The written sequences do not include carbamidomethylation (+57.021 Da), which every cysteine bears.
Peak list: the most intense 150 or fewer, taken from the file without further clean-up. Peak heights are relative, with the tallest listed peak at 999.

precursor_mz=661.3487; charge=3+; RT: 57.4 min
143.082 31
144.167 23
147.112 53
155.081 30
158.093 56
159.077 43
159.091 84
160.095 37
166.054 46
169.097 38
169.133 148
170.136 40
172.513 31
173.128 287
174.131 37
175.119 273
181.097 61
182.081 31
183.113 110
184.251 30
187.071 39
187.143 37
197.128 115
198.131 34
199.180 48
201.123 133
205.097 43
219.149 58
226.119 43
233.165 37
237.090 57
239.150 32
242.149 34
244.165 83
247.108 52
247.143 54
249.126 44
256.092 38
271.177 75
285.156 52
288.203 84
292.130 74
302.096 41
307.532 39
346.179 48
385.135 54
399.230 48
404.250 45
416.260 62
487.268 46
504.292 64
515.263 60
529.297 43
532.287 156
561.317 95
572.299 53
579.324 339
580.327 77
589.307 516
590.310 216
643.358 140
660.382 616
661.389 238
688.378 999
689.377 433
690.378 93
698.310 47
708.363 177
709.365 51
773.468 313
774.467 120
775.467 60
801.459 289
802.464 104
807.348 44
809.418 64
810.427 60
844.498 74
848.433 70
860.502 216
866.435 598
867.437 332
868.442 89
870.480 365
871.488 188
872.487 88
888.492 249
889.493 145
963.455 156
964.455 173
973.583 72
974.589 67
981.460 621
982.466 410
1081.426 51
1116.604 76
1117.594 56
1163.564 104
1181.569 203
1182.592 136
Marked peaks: 175.119 y1 +R, 288.203 y2 +L, 416.260 y3 +Q, 579.324 y4 +Y, 708.363 y5 +E, 809.418 y6 +T, 866.435 y7 +G, 981.460 y8 +D, 1181.569 y10 +SI, 532.287 b4, 589.307 b5 +G, 688.378 b6 +V, 801.459 b7 +I, 888.492 b8 +S, 1116.604 b10 +ID, 158.093 y1-NH3, 271.177 y2-NH3, 399.230 y3-NH3, 561.317 y4-H2O, 848.433 y7-H2O, 963.455 y8-H2O, 1163.564 y10-H2O, 239.150 b2-NH3, 515.263 b4-NH3, 870.480 b8-H2O, 504.292 a4, 660.382 a6, 773.468 a7, 860.502 a8, 159.077 internal GT, 173.128 internal IS-CO, 183.113 internal IS-H2O, 187.071 internal EG, 201.123 internal IS, 219.149 internal VF-CO, 242.149 internal QL, 247.143 internal VF, 292.130 internal YQ, 174.131 internal IS-CO M+1, 580.327 y4 M+1, 590.310 b5 M+1, 661.389 a6 M+1, 689.377 b6 M+1, 690.378 b6 M+2, 709.365 y5 M+1, 774.467 a7 M+1, 775.467 a7 M+2, 802.464 b7 M+1, 810.427 y6 M+1, 867.437 y7 M+1, 868.442 y7 M+2, 871.488 b8-H2O M+1, 872.487 b8-H2O M+2, 889.493 b8 M+1, 964.455 y8-H2O M+1, 982.466 y8 M+1
Peptide candidates: {"RVFEGVISIDGTEYQLR": "99%"}
Mass error: -1.3 ppm; Intensity explained: 82%; Bonds covered: 13 of 16; Organism: Madurella mycetomatis

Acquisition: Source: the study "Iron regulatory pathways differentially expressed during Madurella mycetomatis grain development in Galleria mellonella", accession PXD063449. Material from Madurella mycetomatis was analysed. Experimental condition: strain: MM55; material: mycelia; treatment: iron limitation; time: 7 days; medium: iron-deplete yeast nitrogen base with glucose and glutamine, pH 6.5; extract: SDS lysate, FASP tryptic digest. The peptides result from digestion with trypsin. Spectra were recorded on Q Exactive using HCD fragmentation.